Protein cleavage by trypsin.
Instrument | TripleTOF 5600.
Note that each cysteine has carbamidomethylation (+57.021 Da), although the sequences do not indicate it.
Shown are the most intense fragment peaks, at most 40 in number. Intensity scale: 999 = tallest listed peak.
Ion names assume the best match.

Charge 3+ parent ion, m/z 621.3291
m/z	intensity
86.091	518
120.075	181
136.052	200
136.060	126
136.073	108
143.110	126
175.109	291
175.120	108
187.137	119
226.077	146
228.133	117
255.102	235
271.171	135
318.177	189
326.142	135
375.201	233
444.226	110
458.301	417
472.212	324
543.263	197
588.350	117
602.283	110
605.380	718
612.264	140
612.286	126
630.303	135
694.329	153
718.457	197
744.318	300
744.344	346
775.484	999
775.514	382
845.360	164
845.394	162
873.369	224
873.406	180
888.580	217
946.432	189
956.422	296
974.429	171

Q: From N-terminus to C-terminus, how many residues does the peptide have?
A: Its length is 17 residues.

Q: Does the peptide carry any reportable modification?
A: No modifications to list.

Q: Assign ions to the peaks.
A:
mz,ion
175.12,y(1)
458.30,y(4)
605.38,y(5)
718.46,y(6)
775.48,y(7)
888.58,y(8)
472.21,b(4)
543.26,b(5)
744.32,b(7)
873.37,b(8)
974.43,b(9)
588.35,y(5)-NH3
326.14,b(3)-NH3
612.26,b(6)-H2O
956.42,b(9)-H2O
694.33,b(13)-NH3^2
375.20,internal GLFG

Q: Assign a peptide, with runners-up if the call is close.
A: DRAEASNETIGLFGLLR
Confidence in the match: 0.99

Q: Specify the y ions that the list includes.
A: y1, y4, y5, y6, y7 and y8.

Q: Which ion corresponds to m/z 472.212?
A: The peak at m/z 472.212 is the ion b(4), which here means the first 4 residues (DRAE), charge 1+.